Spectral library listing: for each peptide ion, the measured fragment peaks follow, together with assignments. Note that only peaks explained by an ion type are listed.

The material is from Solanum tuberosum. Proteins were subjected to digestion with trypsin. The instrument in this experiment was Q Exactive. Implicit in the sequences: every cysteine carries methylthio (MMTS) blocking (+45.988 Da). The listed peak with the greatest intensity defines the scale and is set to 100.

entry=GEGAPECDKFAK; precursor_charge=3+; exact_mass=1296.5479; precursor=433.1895
mz;relative abundance;Ion
102.056;56;imm. E
120.082;21;imm. F
147.113;28;y1
159.075;100;a2
187.073;44;b2
365.219;18;y3
491.128;14;int. PECD
492.221;51;y8^2
757.336;36;y6
886.380;34;y7
983.432;13;y8
END
Confidence: 0.99

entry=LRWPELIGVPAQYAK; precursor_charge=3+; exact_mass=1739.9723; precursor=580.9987
mz;relative abundance;Ion
129.101;42;y1-H2O
136.077;17;imm. Y
147.110;18;y1
159.092;15;imm. W
253.166;9;b2-NH3
297.156;42;int. PAQ
339.185;21;y6^2
381.214;18;y3
460.220;14;int. PAQY
492.247;8;y4-NH3
509.273;10;y4
531.256;11;int. PAQYA
654.373;7;a5
677.361;100;y6
682.366;50;b5
767.458;15;a6
795.451;49;b6
833.452;25;y8
937.563;8;a8
965.557;48;b8
END
Confidence: 0.99

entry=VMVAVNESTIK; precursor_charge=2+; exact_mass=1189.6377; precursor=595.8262
mz;relative abundance;Ion
104.054;9;imm. M
129.101;16;y1-H2O
143.118;10;int. VA-CO
147.113;13;y1
171.111;13;int. VA
203.122;100;a2
215.139;7;int. TI
231.117;65;b2
270.180;5;int. VAV
302.155;6;int. MVA
330.182;11;b3
361.245;6;y3
401.218;4;b4
448.277;12;y4
577.321;6;y5
691.361;21;y6
790.431;25;y7
861.467;43;y8
960.535;36;y9
1091.580;5;y10
END
Confidence: 0.99